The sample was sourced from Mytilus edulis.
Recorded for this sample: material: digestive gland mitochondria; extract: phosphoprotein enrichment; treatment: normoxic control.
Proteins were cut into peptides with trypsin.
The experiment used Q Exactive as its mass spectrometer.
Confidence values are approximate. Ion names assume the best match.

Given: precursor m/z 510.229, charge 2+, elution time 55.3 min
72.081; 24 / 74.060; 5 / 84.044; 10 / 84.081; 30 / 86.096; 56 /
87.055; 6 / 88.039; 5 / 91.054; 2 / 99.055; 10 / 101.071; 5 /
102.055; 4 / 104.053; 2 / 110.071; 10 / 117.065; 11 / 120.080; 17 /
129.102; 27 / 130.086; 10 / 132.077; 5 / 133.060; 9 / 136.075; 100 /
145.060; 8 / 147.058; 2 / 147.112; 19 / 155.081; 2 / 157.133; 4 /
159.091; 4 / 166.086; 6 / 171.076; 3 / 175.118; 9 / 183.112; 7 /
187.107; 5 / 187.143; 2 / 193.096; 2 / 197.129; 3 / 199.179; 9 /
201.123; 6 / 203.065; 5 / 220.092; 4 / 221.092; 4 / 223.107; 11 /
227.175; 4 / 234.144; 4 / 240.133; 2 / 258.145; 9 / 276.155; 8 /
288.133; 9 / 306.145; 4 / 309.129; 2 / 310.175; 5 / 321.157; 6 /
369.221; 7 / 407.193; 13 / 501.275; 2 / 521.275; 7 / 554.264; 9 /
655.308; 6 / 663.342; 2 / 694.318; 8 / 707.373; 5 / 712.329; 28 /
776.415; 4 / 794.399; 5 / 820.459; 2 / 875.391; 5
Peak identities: imm. Y (136.08); imm. K-17 (84.08); y6 (712.33); y1-18 (129.10); y1 (147.11); imm. F (120.08); y3 (407.19); a2 (117.07); y1-17 (130.09); imm. E-18 (84.04); internal GTF-18 (288.13); y4 (554.26); y2-18 (258.15); y6-18 (694.32); y2 (276.16); b2 (145.06); y5 (655.31); y7 (875.39); imm. T (74.06); internal GTF (306.15); internal YG (221.09); imm. E (102.06); imm. M (104.05); internal YG-28 (193.10)
Best candidate: GSYGTFMEK, probability 99%
Modifications: none; Calculated monoisotopic mass: 1018.4430 Da; Matched intensity: 56%; Cleavages seen: 7 of 8; From protein: glutamine--fructose-6-phosphate transaminase (isomerizing) (MEDL_32506, A0A8S3SJS4); Taxon: Mytilus edulis; Precursor neutral mass: 1018.443 Da; Order not shown by the fragments: G1-S2